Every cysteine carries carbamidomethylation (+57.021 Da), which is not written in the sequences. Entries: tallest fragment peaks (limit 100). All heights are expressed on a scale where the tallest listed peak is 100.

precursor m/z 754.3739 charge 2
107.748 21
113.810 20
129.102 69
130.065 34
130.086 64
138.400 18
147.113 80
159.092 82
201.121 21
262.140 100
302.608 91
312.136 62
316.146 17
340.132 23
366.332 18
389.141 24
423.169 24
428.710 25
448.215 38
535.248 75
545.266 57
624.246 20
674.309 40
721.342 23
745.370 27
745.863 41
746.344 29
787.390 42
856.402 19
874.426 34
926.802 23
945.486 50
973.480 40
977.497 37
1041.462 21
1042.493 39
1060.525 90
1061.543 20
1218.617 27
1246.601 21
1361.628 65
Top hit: RSVSDEISVSWDK - 0.99
Theoretical neutral mass: 1506.7314 Da
Error: +1.2 ppm
Explained intensity: 65%
Backbone bonds with an ion: 8 of 12
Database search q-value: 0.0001
Protein: Nephrocystin 3-like N-terminal domain-containing protein (ASPBRDRAFT_162737, A0A1L9U5M6)
Position in protein: 642-654
Protein's organism: Aspergillus brasiliensis
Stretches of unproven order: R1-D5
Labelled peaks:
ion	m/z
y1-H2O	129.102
y1-NH3	130.086
y1	147.113
imm W	159.092
int IS	201.121
y2	262.140
int SWD	389.141
b8-H2O++	428.710
y3	448.215
y4	535.248
b5	545.266
b6	674.309
y6	721.342
precursor-H2O++	745.370
precursor-NH3++	745.863
b7	787.390
b8-H2O	856.402
b8	874.426
b9	973.480
b10	1060.525
b11	1246.601
b12	1361.628

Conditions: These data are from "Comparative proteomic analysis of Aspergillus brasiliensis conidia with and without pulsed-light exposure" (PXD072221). The origin of the sample is Aspergillus brasiliensis CBS 101740. Conditions of this sample: strain: CBS 101740; material: conidia; treatment: untreated control; dose: 0 J/cm2. The digestion used trypsin. Spectra from Q Exactive HF.